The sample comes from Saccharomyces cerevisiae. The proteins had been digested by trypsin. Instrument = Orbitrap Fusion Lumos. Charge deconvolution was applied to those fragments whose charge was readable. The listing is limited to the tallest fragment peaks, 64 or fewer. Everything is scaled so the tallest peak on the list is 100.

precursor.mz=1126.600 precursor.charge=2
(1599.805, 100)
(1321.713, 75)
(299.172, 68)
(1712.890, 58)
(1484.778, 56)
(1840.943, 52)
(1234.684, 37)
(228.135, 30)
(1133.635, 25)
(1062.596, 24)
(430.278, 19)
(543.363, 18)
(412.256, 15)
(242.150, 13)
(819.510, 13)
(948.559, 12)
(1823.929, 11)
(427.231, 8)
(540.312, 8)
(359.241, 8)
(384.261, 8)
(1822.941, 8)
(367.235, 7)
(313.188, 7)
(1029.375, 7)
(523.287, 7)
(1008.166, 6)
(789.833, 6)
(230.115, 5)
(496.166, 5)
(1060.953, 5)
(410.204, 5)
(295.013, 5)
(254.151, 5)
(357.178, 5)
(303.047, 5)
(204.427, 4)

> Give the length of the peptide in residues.
Its length is 20 residues.

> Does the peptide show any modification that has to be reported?
Modifications to report: none.

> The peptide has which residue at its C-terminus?
R, arginine.

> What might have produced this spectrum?
INAIQLDYSTANEYIIAAIR
Conf.: 99%

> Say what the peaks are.
228.135 → b2
242.150 → int IQ
299.172 → b3
313.188 → int AIQ
357.178 → int QLD
359.241 → y3
384.261 → a4
412.256 → b4
427.231 → int NAIQ
430.278 → y4
523.287 → b5-NH3
540.312 → b5
543.363 → y5
819.510 → y7
948.559 → y8
1062.596 → y9
1133.635 → y10
1234.684 → y11
1321.713 → y12
1484.778 → y13
1599.805 → y14
1712.890 → y15
1822.941 → b16
1823.929 → y16-NH3
1840.943 → y16

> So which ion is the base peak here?
The identity of the m/z 1599.805 peak is y14: the last 14 residues (DYSTANEYIIAAIR), charge 1+.

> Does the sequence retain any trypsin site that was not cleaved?
None were missed.